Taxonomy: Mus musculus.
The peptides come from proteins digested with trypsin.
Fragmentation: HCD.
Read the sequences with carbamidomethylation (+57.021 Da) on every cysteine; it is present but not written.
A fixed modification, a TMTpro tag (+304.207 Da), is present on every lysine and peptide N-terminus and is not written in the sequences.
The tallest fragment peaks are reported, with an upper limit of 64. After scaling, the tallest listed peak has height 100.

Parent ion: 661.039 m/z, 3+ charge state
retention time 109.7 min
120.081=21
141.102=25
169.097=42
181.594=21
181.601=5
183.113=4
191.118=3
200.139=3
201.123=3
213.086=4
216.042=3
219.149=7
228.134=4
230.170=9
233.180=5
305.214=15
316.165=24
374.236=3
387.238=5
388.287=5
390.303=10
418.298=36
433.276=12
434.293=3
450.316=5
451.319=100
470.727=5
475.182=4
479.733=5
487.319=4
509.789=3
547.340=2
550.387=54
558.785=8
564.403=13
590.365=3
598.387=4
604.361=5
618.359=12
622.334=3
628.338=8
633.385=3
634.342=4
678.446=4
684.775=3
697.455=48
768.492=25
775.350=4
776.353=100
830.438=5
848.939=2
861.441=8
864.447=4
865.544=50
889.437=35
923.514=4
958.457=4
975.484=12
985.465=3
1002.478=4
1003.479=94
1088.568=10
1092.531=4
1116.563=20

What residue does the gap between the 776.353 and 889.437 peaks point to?
The gap amounts to 113.084; the matching residue is leucine or isoleucine (L/I) at residue mass 113.084.

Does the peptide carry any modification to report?
Yes, as follows: phosphorylation on Y2.

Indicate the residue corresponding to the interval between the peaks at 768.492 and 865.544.
The distance between the peaks is 97.052, which fits the residue mass of proline (P), 97.053.

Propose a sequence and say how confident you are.
IY[Phospho]DLNIPAFVK (prob. 99%)

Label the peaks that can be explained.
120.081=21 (immonium F)
141.102=25 (internal PA-CO)
169.097=42 (internal PA)
181.594=21 (n/a)
181.601=5 (n/a)
183.113=4 (n/a)
191.118=3 (n/a)
200.139=3 (internal LN-CO)
201.123=3 (n/a)
213.086=4 (n/a)
216.042=3 (immonium Y(ph))
219.149=7 (n/a)
228.134=4 (internal LN)
230.170=9 (n/a)
233.180=5 (n/a)
305.214=15 (cleaved tag)
316.165=24 (internal PAF)
374.236=3 (n/a)
387.238=5 (n/a)
388.287=5 (n/a)
390.303=10 (a1)
418.298=36 (b1)
433.276=12 (y5(2+))
434.293=3 (y1-NH3)
450.316=5 (n/a)
451.319=100 (y1)
470.727=5 (n/a)
475.182=4 (n/a)
479.733=5 (n/a)
487.319=4 (n/a)
509.789=3 (n/a)
547.340=2 (n/a)
550.387=54 (y2)
558.785=8 (n/a)
564.403=13 (n/a)
590.365=3 (n/a)
598.387=4 (n/a)
604.361=5 (n/a)
618.359=12 (n/a)
622.334=3 (n/a)
628.338=8 (n/a)
633.385=3 (n/a)
634.342=4 (n/a)
678.446=4 (n/a)
684.775=3 (n/a)
697.455=48 (y3)
768.492=25 (y4)
775.350=4 (n/a)
776.353=100 (b3)
830.438=5 (n/a)
848.939=2 (n/a)
861.441=8 (a4)
864.447=4 (n/a)
865.544=50 (y5)
889.437=35 (b4)
923.514=4 (n/a)
958.457=4 (n/a)
975.484=12 (a5)
985.465=3 (b5-H2O)
1002.478=4 (n/a)
1003.479=94 (b5)
1088.568=10 (a6)
1092.531=4 (n/a)
1116.563=20 (b6)

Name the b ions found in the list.
b1, b3, b4, b5 and b6.